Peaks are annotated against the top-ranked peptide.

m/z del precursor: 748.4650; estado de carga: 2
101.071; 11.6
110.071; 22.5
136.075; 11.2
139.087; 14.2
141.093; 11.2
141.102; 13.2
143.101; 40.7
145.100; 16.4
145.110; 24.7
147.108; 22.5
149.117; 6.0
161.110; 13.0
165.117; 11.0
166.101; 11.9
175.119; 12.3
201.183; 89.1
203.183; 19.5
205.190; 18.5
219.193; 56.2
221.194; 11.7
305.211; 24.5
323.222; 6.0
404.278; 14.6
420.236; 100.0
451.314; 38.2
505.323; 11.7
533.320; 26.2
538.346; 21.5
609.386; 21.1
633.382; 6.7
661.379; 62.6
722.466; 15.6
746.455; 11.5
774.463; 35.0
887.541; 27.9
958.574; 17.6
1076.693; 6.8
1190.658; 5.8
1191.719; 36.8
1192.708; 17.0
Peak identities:
451.314 → y1 +K(itraq8)
538.346 → y2 +S
609.386 → y3 +A
722.466 → y4 +L
1076.693 → y7 +LQL
420.236 → b1 +(itraq8)-D
533.320 → b2 +L
661.379 → b3 +Q
774.463 → b4 +L
887.541 → b5 +L
958.574 → b6 +A
505.323 → a2
633.382 → a3
101.071 → Q immonium
305.211 → intact tag
Candidate: (itraq8)-DLQLLASK(itraq8)
Reliability: 0.99
Molecular formula: C53[13C]14H118N16[15N]2O19
Calculated mass: 1494.9231 Da
Error: -5.1 ppm
Bonds covered: 7 of 7
Observed mass: 1494.915 Da
Residues the ladder does not order: none

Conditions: The proteins were cleaved with trypsin. Data were collected on Q Exactive.